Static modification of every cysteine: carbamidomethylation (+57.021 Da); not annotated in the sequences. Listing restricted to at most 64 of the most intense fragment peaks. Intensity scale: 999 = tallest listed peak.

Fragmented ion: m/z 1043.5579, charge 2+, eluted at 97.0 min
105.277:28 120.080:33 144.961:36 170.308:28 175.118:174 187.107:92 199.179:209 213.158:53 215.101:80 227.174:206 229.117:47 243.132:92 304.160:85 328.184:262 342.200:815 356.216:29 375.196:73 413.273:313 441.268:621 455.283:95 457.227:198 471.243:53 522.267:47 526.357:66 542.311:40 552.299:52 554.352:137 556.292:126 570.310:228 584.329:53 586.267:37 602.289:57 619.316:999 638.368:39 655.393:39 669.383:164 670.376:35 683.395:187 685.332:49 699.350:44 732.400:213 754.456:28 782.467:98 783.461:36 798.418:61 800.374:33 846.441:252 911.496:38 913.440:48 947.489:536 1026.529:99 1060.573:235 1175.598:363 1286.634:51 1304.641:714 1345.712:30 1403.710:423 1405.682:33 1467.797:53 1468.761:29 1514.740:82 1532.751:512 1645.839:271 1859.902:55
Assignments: 175.118 [y(1) +R]; 304.160 [y(2) +E]; 375.196 [y(3) +A]; 522.267 [y(4) +F]; 619.316 [y(5) +P]; 732.400 [y(6) +L]; 846.441 [y(7) +N]; 947.489 [y(8) +T]; 1060.573 [y(9) +I]; 1175.598 [y(10) +D]; 1304.641 [y(11) +E]; 1403.710 [y(12) +V]; 1532.751 [y(13) +E]; 1645.839 [y(14) +I]; 227.174 [b(2) +LI]; 342.200 [b(3) +D]; 441.268 [b(4) +V]; 554.352 [b(5) +I]; 683.395 [b(6) +E]; 782.467 [b(7) +V]; 911.496 [b(8) +E]; 1026.529 [b(9) +D]; 1467.797 [b(13)]; 602.289 [y(5)-17]; 1286.634 [y(11)-18]; 1514.740 [y(13)-18]; 199.179 [a(2)]; 413.273 [a(4)]; 526.357 [a(5)]; 187.107 [int DV-28]; 213.158 [int VI]; 215.101 [int DV]; 229.117 [int ID]; 243.132 [int IE]; 328.184 [int IDV]; 457.227 [int DVIE]; 471.243 [int IEVE]; 120.080 [immonium F]
Best match: LIDVIEVEDITNLPFAER, almost certain, 99%
Formula: C94H152N22O31
Theoretical neutral mass: 2085.0994 Da
Explained intensity: 86%
Bond coverage: 16 of 17
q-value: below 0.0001
Precursor neutral mass: 2085.101 Da
Residues the ladder does not order: none

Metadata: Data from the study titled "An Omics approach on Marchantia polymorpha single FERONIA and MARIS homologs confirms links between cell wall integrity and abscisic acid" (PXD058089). organism=Marchantia polymorpha. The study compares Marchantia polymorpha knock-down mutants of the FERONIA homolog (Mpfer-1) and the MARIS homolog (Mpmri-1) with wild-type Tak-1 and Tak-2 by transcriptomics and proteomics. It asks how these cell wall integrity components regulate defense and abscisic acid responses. Experimental condition: run type: fraction series; material: thallus with rhizoids; pooled conditions: Tak-1, Tak-2, Mpfer-1, Mpmri-1; extract: strong cation exchange fractionation; fraction: SCX fraction 8. Proteins were digested with trypsin. Fragmentation was carried out by HCD, with Q Exactive Plus as the instrument.